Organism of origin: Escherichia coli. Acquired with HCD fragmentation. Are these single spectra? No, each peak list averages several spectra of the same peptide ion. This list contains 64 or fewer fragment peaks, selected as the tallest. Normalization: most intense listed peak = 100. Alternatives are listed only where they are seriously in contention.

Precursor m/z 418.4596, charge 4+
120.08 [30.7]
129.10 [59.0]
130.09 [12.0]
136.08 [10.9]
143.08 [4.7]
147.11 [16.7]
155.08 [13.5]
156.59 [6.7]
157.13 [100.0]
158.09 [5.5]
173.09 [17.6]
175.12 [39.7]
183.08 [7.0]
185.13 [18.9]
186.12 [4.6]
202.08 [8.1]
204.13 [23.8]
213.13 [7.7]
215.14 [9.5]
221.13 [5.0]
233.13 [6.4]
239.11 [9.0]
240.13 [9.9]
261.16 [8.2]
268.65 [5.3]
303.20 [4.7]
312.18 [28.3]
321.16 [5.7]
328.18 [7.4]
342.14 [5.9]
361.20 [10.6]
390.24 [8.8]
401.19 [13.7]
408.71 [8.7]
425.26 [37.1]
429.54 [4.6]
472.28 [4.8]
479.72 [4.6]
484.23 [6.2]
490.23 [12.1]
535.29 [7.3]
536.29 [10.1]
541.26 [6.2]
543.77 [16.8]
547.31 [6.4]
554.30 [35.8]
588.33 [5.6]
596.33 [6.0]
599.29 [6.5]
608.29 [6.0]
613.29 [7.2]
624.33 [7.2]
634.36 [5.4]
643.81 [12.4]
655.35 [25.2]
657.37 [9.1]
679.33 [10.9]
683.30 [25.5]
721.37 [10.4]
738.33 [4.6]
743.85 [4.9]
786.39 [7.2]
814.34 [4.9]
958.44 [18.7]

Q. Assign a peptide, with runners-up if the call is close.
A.
- AIEAAEKGDMTELHR 99%

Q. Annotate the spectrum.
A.
157.13 → a2
175.12 → y1
425.26 → y3
554.30 → y4
312.18 → y2
655.35 → y5
185.13 → b2
958.44 → y8
543.77 → y9²⁺
643.81 → y11²⁺
679.33 → y12²⁺
536.29 → y4-H2O
213.13 → y3²⁺
328.18 → y5²⁺
786.39 → y6
156.59 → y2²⁺
599.29 → y10-H2O²⁺
608.29 → y10²⁺
158.09 → y1-NH3
268.65 → y4-H2O²⁺
743.85 → y13²⁺
143.08 → internal AA
429.54 → y11³⁺
479.72 → y8²⁺
186.12 → internal KG

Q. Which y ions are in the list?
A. y1, y2, y3, y4, y5, y6, y8, y9, y10, y11, y12 and y13.

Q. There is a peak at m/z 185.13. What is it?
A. The ion b2 accounts for m/z 185.13: the first 2 residues (AI), charge 1+.